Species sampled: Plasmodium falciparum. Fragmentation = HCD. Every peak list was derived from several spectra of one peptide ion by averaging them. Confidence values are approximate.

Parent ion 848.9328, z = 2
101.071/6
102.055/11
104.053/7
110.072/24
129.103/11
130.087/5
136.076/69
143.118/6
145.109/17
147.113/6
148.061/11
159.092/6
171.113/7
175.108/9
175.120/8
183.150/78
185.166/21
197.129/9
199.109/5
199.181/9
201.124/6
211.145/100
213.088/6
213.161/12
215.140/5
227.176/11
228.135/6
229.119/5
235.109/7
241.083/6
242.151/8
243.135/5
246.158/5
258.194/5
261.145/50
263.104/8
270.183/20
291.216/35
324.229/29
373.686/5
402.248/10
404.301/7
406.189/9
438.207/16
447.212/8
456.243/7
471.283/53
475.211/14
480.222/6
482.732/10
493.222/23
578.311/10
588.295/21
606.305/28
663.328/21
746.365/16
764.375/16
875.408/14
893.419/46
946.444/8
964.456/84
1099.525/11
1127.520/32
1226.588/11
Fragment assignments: 148.061 (y1) | 261.145 (y2) | 471.283 (y4) | 246.158 (b1) | 406.189 (b2) | 493.222 (b3) | 606.305 (b4) | 663.328 (b5) | 764.375 (b6) | 893.419 (b7) | 964.456 (b8) | 1127.520 (b9) | 1226.588 (b10) | 243.135 (y2-H2O) | 475.211 (b3-H2O) | 588.295 (b4-H2O) | 746.365 (b6-H2O) | 875.408 (b7-H2O) | 946.444 (b8-H2O) | 578.311 (a4) | 1099.525 (a9) | 143.118 (internal-IG-CO) | 171.113 (internal-IG) | 183.150 (internal-PL-CO) | 197.129 (internal-VP) | 199.181 (internal-LL-CO) | 201.124 (internal-SI) | 211.145 (internal-PL) | 227.176 (internal-LL) | 235.109 (internal-AY) | 324.229 (internal-PLL) | 102.055 (immonium E) | 136.076 (immonium Y) | 145.109 (tag ion)
Interpretation: (itraq4)-TC(cam)SIGTEAYVPLLE
Conf.: secure, 99%
Other candidates: none in contention
Calculated monoisotopic mass: 1695.8511 Da; Backbone bonds with an ion: 12 of 13; Protein's organism: Plasmodium falciparum; Order not shown by the fragments: P11-L12